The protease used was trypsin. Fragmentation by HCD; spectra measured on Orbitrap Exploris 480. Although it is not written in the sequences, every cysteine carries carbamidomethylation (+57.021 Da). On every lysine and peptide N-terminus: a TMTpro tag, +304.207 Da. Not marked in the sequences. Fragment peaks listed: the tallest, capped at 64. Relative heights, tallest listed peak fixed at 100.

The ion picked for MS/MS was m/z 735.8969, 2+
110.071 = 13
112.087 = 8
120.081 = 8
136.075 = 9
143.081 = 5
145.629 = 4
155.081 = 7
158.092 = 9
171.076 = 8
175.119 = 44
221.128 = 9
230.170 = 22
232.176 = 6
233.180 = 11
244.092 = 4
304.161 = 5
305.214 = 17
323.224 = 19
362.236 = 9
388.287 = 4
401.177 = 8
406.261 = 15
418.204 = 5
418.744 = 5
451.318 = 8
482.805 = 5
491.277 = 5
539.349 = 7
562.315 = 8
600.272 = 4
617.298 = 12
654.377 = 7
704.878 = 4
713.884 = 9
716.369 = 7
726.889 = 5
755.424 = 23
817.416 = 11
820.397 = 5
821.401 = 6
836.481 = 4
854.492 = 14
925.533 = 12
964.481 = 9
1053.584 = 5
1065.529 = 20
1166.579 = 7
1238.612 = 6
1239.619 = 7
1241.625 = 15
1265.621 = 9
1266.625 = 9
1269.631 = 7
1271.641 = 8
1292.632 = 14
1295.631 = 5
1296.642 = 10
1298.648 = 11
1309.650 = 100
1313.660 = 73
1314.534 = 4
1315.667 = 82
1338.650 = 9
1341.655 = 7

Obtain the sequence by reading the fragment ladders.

The 2+ precursor at m/z 735.8969 corresponds to a neutral mass of 1469.779 Da.

y ladder (C-terminus first), start = water + proton (19.018):
y1 175.119: +156.101 = R
y2 304.161: +129.042 = E
y3 418.204: +114.043 = N
y5 617.298: +199.094 = a mass that would fit A + Q
y6 716.369: +99.071 = V
y7 817.416: +101.047 = T
y8 964.481: +147.065 = F
y9 1065.529: +101.048 = T
The last y ion falls 405.26 short of MH+, which corresponds to T with the terminal +304.21

b ions read from the N-terminal end; the starting point is a proton (1.007):
b1 406.261: +405.254 = T with the terminal +304.21
b3 654.377: +248.116 = a mass that would fit F + T
b4 755.424: +101.047 = T
b5 854.492: +99.068 = V
b6 925.533: +71.041 = A
b7 1053.584: +128.051 = Q
Step from the last b ion to MH+ less water: 399.19 = unidentified residues

The matched peptide is TTFTVAQNER, calculated mass 1469.780 Da.

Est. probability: 99%
Fragment annotation:
175.119 y1
304.161 y2
418.204 y3
617.298 y5
716.369 y6
817.416 y7
964.481 y8
1065.529 y9
406.261 b1
654.377 b3
755.424 b4
854.492 b5
925.533 b6
1053.584 b7
158.092 y1-17
401.177 y3-17
600.272 y5-17
836.481 b5-18
726.889 parent-18^2
112.087 immonium R-17
120.081 immonium F
305.214 cleaved tag